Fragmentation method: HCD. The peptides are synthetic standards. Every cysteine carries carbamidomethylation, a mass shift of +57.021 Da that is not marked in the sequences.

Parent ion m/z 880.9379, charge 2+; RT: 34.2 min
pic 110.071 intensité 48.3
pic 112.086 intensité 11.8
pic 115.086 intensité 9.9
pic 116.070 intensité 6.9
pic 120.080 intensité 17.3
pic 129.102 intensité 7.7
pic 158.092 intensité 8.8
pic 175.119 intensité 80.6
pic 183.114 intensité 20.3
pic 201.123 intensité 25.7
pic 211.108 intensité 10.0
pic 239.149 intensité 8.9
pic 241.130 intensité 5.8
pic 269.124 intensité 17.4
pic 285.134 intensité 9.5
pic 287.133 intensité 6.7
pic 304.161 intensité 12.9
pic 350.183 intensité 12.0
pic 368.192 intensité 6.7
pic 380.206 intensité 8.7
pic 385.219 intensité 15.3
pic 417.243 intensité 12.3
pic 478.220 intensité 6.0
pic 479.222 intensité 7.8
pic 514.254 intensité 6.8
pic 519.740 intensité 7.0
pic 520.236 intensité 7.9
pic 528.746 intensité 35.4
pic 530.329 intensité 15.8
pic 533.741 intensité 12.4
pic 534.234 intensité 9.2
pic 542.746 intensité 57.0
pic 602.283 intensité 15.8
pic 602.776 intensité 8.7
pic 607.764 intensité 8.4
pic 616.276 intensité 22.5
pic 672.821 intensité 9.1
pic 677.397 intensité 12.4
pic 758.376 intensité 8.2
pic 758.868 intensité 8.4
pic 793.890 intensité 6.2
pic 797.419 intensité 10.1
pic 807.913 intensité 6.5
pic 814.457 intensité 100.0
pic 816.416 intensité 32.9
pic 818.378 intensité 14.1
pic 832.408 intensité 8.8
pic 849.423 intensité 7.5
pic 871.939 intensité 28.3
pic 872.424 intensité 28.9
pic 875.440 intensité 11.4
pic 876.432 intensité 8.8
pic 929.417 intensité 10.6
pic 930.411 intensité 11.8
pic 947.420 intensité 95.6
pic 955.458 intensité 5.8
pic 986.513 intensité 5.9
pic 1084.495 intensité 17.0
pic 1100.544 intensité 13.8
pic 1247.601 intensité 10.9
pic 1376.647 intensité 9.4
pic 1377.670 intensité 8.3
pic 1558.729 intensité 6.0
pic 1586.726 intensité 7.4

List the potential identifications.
{"EVREFNGDHFLLER": "secure, 99%"}

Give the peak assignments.
175.12 is y1, 304.16 is y2, 417.24 is y3, 530.33 is y4, 677.40 is y5, 814.46 is y6, 986.51 is y8, 1100.54 is y9, 1247.60 is y10, 1376.65 is y11, 816.42 is y13++, 385.22 is b3, 514.25 is b4, 832.41 is b7, 947.42 is b8, 1084.50 is b9, 542.75 is b9++, 616.28 is b10++, 672.82 is b11++, 793.89 is b13++, 158.09 is y1-NH3, 287.13 is y2-NH3, 797.42 is y6-NH3, 758.38 is y12-NH3++, 807.91 is y13-NH3++, 211.11 is b2-H2O, 368.19 is b3-NH3, 929.42 is b8-H2O, 533.74 is b9-H2O++, 534.23 is b9-NH3++, 607.76 is b10-NH3++, 201.12 is a2, 871.94 is precursor-H2O++, 872.42 is precursor-NH3++, 285.13 is int(HF), 110.07 is imm. H, 112.09 is imm. R-NH3, 120.08 is imm. F

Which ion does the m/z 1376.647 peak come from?
The annotation at m/z 1376.647 is y11, which stands for the last 11 residues (EFNGDHFLLER), charge 1+.

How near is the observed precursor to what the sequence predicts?
From the calculated m/z, 880.9394, an error of -1.7 ppm follows.